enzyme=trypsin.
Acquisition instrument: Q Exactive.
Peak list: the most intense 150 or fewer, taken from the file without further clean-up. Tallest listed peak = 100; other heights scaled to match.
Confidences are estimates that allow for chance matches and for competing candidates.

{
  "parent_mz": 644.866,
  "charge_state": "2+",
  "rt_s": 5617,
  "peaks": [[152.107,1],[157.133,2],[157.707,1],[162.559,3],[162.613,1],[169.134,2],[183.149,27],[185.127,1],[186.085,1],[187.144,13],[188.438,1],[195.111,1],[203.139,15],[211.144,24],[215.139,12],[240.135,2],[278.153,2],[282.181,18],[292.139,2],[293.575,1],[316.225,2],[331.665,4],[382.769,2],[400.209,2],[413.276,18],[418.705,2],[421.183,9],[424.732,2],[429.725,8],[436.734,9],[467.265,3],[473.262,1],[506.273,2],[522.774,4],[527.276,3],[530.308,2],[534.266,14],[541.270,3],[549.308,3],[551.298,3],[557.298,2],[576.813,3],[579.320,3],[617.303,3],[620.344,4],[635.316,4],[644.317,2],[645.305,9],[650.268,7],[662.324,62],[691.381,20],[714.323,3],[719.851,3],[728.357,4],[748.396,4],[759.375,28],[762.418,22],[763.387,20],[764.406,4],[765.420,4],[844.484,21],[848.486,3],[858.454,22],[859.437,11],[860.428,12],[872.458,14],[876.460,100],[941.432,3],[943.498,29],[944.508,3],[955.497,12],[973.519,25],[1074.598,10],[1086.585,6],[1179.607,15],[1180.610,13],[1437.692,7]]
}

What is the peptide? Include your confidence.
- LTPGHELQPLAL (confidence 99%)

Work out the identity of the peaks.
- y2 +AL, 203.139
- y3 +L, 316.225
- y4 +P, 413.276
- y10, 1074.598
- b2 +LT, 215.139
- b5 +PGH, 506.273
- b6 +E, 635.316
- b7 +L, 748.396
- b8 +Q, 876.460
- b9 +P, 973.519
- b10 +L, 1086.585
- b11 2+ +A, 579.320
- y2-H2O, 185.127
- b6-H2O, 617.303
- b8-H2O, 858.454
- b8-NH3, 859.437
- b8-H2O 2+, 429.725
- b9-H2O, 955.497
- a2, 187.144
- int PLA, 282.181
- int PGH, 292.139
- int PGHE, 421.183
- int PGHEL, 534.266
- int PGHELQ, 662.324

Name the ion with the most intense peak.
mz=876.460; ion=b8; description=the first 8 residues (LTPGHELQ), charge 1+

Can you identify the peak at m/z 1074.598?
The peak at m/z 1074.598 comes from y10, that is, the last 10 residues (PGHELQPLAL), charge 1+.